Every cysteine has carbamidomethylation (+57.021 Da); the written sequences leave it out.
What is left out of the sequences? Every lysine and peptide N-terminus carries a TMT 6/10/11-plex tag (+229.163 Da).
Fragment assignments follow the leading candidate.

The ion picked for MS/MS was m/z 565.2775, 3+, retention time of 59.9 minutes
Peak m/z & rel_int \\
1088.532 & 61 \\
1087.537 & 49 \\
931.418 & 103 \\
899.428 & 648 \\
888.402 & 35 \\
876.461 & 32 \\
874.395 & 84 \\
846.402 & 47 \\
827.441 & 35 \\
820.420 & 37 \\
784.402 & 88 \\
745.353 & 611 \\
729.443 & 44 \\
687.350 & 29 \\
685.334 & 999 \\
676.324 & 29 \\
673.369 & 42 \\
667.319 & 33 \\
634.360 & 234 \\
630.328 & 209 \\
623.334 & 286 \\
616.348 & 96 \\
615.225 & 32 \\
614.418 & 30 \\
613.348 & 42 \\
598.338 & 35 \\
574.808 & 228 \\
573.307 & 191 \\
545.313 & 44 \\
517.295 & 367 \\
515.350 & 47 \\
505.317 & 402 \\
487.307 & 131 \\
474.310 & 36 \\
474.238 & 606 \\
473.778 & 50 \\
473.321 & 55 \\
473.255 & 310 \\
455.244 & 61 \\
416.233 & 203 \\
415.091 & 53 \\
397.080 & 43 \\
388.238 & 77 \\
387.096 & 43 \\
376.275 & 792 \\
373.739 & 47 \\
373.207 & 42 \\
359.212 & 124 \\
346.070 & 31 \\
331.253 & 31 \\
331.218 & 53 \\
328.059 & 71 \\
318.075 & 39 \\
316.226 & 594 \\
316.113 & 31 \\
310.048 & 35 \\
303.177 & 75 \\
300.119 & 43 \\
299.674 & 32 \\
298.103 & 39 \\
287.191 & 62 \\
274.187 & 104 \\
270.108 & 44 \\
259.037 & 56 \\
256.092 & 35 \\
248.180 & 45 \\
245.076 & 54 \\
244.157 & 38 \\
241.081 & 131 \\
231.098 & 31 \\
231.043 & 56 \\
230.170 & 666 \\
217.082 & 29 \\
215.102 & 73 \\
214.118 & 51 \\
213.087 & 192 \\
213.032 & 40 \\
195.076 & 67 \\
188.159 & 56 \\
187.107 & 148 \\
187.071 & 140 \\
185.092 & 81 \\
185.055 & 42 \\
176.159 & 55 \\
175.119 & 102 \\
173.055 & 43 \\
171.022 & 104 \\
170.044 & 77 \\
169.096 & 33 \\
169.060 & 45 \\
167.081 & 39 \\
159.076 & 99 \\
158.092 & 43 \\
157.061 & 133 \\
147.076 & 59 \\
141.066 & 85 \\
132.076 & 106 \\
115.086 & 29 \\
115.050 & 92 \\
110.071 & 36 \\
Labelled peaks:
y1+ 376.275
y2+ 505.317
y3+ 634.360
y5+ 820.420
b1+ 359.212
b2+ 474.238
b3+ 573.307
b4+ 630.328
b5+ 745.353
b6+ 874.395
b7+ 931.418
y2-H2O+ 487.307
y2-H2O++ 244.157
y3-H2O+ 616.348
a1+ 331.218
a3+ 545.313
a6+ 846.402
int(EGE-H2O) 298.103
int(EGE) 316.113
cleaved tag 230.170
Peptide matches: {"EDVGDEGEEEK": "99%"}
Intensity explained: 37%
Cleavages seen: 10 of 10
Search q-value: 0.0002
Protein match: Cytoplasmic dynein 1 heavy chain 1 (DYNC1H1, Q14204)
Protein positions: 86-96
Organism: Homo sapiens
Neutral mass: 1692.811 Da
Order not shown by the fragments: none

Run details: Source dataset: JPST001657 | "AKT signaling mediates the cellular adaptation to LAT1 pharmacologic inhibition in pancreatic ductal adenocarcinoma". The sample was taken from Homo sapiens. Recorded for this sample: strain: MIA PaCa-2; material: cells. The proteins underwent trypsin digestion. Acquired on Q Exactive.